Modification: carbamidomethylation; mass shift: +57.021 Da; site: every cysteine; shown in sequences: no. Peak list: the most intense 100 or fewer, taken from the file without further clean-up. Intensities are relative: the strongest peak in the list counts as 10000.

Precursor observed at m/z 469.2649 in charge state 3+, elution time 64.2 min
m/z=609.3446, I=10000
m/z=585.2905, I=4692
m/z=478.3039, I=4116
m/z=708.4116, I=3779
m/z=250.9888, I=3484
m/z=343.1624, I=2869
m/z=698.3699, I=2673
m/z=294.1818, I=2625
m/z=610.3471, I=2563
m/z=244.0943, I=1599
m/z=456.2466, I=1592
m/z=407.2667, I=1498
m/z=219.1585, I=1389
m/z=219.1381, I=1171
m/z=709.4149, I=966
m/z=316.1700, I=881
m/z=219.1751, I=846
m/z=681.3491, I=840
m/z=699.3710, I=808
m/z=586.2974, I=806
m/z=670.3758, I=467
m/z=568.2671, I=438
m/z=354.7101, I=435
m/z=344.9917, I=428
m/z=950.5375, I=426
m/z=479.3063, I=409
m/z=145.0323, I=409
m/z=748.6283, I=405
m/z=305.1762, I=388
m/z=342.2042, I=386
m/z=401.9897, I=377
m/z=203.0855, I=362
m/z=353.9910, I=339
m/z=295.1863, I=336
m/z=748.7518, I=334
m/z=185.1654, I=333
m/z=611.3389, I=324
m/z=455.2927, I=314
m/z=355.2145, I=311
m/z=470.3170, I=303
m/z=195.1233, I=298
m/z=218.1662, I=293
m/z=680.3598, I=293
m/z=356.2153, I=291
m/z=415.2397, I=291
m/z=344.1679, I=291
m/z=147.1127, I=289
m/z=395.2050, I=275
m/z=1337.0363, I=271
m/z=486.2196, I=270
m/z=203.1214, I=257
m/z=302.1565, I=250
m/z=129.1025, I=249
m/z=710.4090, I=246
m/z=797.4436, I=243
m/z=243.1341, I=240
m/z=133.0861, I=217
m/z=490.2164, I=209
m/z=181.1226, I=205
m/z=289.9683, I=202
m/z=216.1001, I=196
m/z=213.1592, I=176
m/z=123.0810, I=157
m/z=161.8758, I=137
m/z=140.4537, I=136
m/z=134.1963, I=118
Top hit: NEVLEIVMAIFK (0.99)
Error: +3.0 ppm
Share of listed intensity explained: 78%
Backbone bonds with an ion: 10 of 11
Organism: Homo sapiens
Observed mass: 1404.773 Da
Fragment annotation:
147.1127 y1
294.1818 y2
407.2667 y3
478.3039 y4
609.3446 y5
305.1762 y5++
708.4116 y6
354.7101 y6++
950.5375 y8
355.2145 y9+++
244.0943 b2
343.1624 b3
456.2466 b4
585.2905 b5
698.3699 b6
797.4436 b7
129.1025 y1-H2O
568.2671 b5-NH3
680.3598 b6-H2O
681.3491 b6-NH3
216.1001 a2
670.3758 a6
185.1654 internal VL-CO
203.0855 internal MA
213.1592 internal VL
243.1341 internal LE
302.1565 internal VMA
316.1700 internal MAI
342.2042 internal EVL
415.2397 internal IVMA
295.1863 y2 13C
344.1679 b3 13C
479.3063 y4 13C
586.2974 b5 13C
610.3471 y5 13C
699.3710 b6 13C
709.4149 y6 13C

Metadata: The biological material was derived from Homo sapiens. The proteins had been digested by trypsin. Which fragmentation method? HCD.